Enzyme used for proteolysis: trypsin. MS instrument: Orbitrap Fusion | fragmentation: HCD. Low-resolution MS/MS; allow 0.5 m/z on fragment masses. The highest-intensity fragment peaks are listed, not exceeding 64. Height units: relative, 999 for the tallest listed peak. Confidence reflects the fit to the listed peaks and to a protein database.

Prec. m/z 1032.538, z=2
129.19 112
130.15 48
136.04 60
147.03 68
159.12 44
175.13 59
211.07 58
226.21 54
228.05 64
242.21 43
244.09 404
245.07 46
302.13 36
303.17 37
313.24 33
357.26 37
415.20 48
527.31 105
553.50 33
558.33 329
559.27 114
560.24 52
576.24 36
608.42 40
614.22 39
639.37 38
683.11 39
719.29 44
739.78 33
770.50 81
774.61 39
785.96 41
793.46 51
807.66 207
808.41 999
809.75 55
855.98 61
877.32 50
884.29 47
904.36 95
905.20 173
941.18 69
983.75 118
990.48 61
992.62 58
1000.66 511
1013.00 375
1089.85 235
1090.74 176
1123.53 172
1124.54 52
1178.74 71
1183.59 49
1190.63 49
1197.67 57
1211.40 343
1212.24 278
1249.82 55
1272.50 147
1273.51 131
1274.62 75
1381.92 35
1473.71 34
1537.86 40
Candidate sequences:
1. RAEAAPAATGGGIPGM[Oxidation]LPWPK (90%)
Elemental formula: C92H146N26O26S | Share of listed intensity explained: 15% | Bond coverage: 6 of 20 | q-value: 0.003 | Observed mass: 2063.061 Da | Residues the ladder does not order: R1-A2, A4-I13, P14-L17, P18-W19
Assignments:
129.19 112 a1
130.15 48 unknown
136.04 60 unknown
147.03 68 y1
159.12 44 imm. W
175.13 59 unknown
211.07 58 b2-NH3
226.21 54 unknown
228.05 64 b2
242.21 43 unknown
244.09 404 y2
245.07 46 unknown
302.13 36 unknown
303.17 37 unknown
313.24 33 unknown
357.26 37 b3
415.20 48 unknown
527.31 105 y4
553.50 33 unknown
558.33 329 unknown
559.27 114 unknown
560.24 52 unknown
576.24 36 unknown
608.42 40 unknown
614.22 39 unknown
639.37 38 unknown
683.11 39 unknown
719.29 44 unknown
739.78 33 unknown
770.50 81 unknown
774.61 39 unknown
785.96 41 unknown
793.46 51 unknown
807.66 207 unknown
808.41 999 unknown
809.75 55 unknown
855.98 61 unknown
877.32 50 unknown
884.29 47 unknown
904.36 95 unknown
905.20 173 unknown
941.18 69 unknown
983.75 118 unknown
990.48 61 unknown
992.62 58 unknown
1000.66 511 unknown
1013.00 375 unknown
1089.85 235 unknown
1090.74 176 unknown
1123.53 172 b13
1124.54 52 b13 isotope
1178.74 71 unknown
1183.59 49 unknown
1190.63 49 unknown
1197.67 57 unknown
1211.40 343 unknown
1212.24 278 unknown
1249.82 55 unknown
1272.50 147 unknown
1273.51 131 unknown
1274.62 75 unknown
1381.92 35 unknown
1473.71 34 unknown
1537.86 40 unknown